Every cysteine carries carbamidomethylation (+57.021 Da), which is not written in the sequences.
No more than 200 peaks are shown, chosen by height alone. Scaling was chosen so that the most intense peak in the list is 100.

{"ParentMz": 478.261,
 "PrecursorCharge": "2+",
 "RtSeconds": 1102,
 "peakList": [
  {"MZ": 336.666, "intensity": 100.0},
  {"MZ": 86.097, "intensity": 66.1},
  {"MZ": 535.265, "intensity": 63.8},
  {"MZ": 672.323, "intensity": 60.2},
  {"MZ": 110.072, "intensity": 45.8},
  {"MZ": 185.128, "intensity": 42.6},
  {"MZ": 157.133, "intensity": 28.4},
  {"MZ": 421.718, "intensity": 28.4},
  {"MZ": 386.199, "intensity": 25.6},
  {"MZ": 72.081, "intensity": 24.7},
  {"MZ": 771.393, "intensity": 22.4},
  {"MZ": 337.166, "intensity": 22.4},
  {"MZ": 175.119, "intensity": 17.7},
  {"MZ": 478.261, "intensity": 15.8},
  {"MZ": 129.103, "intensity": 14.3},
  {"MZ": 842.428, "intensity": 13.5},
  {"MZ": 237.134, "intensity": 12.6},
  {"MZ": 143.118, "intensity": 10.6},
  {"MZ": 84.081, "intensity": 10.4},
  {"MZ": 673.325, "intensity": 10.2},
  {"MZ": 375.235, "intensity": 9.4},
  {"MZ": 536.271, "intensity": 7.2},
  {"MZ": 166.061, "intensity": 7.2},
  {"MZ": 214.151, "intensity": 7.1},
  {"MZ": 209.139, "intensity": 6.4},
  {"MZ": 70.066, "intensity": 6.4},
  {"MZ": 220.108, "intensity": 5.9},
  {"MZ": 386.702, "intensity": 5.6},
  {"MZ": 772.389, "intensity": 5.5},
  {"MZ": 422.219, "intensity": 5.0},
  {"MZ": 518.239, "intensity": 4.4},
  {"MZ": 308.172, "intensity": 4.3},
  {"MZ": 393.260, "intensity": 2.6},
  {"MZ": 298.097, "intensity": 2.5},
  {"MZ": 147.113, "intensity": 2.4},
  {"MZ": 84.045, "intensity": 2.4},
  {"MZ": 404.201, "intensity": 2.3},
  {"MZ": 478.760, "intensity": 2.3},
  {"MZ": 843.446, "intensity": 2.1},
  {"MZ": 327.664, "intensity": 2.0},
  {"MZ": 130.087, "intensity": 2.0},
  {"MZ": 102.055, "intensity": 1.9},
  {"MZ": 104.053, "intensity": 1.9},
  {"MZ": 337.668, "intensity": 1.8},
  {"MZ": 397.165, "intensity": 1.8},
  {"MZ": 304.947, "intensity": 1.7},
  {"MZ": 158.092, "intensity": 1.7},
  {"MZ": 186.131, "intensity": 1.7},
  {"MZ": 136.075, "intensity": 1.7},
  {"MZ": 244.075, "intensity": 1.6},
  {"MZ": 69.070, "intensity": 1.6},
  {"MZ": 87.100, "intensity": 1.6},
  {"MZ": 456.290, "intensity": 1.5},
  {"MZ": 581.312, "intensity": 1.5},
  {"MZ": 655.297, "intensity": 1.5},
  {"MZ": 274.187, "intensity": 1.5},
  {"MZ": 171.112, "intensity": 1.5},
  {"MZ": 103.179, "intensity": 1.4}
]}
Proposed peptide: IAVHCTVR
Certainty: 99%
Also possible: none found
Modified residues: only the fixed ones; Monoisotopic mass: 954.5069 Da; Bonds covered: 7 of 7; From protein: Large ribosomal subunit protein uL5 (DPMN_069290, A0A9D3Z382); Residues the ladder does not order: none
Fragment annotation:
imm(V)	72.08
imm(L/I)	86.10
imm(L/I) 13C	87.10
imm(H)	110.07
AV-CO internal	143.12
a_2	157.13
y_1-NH3	158.09
AV internal	171.11
y_1	175.12
b_2	185.13
b_2 13C	186.13
VH-CO internal	209.14
VH internal	237.13
y_2	274.19
HC internal	298.10
AVH internal	308.17
y_5-H2O++	327.66
y_5++	336.67
y_5++ 13C	337.17
y_5++ 13C2	337.67
y_3	375.24
y_6++	386.20
y_6++ 13C	386.70
VHC internal	397.17
y_7++	421.72
y_7++ 13C	422.22
precursor++	478.26
precursor++ 13C	478.76
y_4-NH3	518.24
y_4	535.27
y_4 13C	536.27
y_5-NH3	655.30
y_5	672.32
y_5 13C	673.33
y_6	771.39
y_7	842.43

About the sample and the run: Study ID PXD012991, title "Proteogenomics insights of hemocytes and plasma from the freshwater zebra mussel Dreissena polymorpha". organism=Dreissena polymorpha. Digestion of the proteins employed trypsin. Instrument for these spectra: Q Exactive.